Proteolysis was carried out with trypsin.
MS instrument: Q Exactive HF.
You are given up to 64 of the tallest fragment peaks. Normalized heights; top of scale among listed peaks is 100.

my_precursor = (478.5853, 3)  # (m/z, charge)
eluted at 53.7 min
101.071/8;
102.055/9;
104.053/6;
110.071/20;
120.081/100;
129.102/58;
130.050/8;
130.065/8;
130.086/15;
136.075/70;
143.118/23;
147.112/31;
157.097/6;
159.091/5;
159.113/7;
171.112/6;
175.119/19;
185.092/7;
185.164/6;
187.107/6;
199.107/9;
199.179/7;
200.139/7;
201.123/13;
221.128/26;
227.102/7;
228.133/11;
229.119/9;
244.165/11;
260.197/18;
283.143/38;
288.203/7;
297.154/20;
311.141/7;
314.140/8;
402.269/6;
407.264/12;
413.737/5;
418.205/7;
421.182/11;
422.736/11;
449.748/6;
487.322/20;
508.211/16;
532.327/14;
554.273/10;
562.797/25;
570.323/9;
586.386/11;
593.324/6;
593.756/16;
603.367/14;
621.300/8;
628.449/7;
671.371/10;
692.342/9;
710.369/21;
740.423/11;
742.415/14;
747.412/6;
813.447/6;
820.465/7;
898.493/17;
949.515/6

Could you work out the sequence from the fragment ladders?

The 3+ precursor ion, m/z 478.5853, has neutral mass 1432.734 Da.

y fragments, read from the C-terminus, starting with one water and one proton (19.018):
y1 147.112: +128.094 = K
y2 260.197: +113.085 = L/I
y3 407.264: +147.067 = F
y4 570.323: +163.059 = Y
y5 671.371: +101.048 = T
y6 742.415: +71.044 = A
y7 813.447: +71.032 = A
From: last y ion; to: whole peptide (MH+); difference: 620.29 = a gap that this step does not resolve

b series, read from the N-terminus, beginning at a proton (1.007):
b2 185.092: +184.085 = a gap that may be P + S (this step gives no order)
b(n) 508.211: +323.119 = a gap that may be H + W (this step gives no order)
b(n) 621.300: +113.089 = L/I
b(n) 692.342: +71.042 = A

What the steps support is [184.085][323.119]LAATYFLK; they leave the rest open. Any L could be I.

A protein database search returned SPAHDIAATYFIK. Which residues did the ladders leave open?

184.085 = SP (calculated 184.085)
323.119 = AHD (calculated 323.123)
Total: 1432.735 Da calculated, 1432.734 Da from the precursor.

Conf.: 99%
Assigned peaks: {"imm. H": 110.07, "imm. F": 120.08, "y1-H2O": 129.10, "y1-NH3": 130.09, "imm. Y": 136.08, "y1": 147.11, "a2": 157.10, "b2": 185.09, "a3": 228.13, "y2": 260.20, "y3": 407.26, "int. PAHD": 421.18, "b5": 508.21, "y4": 570.32, "b6": 621.30, "y5": 671.37, "b7": 692.34, "y6": 742.42, "y7": 813.45}